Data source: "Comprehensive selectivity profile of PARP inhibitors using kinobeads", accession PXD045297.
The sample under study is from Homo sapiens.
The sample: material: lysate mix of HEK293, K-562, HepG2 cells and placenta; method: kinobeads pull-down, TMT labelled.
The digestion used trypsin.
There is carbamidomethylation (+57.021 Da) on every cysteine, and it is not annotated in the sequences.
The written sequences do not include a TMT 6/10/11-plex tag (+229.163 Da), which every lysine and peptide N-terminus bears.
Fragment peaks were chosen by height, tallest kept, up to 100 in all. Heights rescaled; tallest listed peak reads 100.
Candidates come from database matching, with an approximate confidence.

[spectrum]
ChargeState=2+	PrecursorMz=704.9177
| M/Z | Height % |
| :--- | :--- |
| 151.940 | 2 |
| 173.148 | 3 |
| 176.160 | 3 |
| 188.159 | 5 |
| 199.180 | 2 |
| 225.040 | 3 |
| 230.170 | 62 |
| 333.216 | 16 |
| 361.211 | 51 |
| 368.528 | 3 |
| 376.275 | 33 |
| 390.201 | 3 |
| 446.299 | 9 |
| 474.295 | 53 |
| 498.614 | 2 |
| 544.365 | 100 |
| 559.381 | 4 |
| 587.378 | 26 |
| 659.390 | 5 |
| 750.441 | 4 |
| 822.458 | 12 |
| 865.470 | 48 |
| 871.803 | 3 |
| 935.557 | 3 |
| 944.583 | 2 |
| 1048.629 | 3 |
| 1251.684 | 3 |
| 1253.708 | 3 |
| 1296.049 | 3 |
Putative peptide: MLIYDPAK
P(correct): 0.99
Elemental formula: C60[13C]8H111N11[15N]2O16S; Calculated monoisotopic mass: 1407.8202 Da; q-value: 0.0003; Source protein: Cyclin-dependent kinase 1 (CDK1, P06493); Organism: Homo sapiens; Measured neutral mass: 1407.821 Da; Stretches of unproven order: P6-A7
What each peak is: intact tag at 230.170; a1+ at 333.216; b1+ at 361.211; y1+ at 376.275; a2+ at 446.299; b2+ at 474.295; y3+ at 544.365; a3+ at 559.381; b3+ at 587.378; y4+ at 659.390; b4+ at 750.441; y5+ at 822.458; b5+ at 865.470; y7+ at 1048.629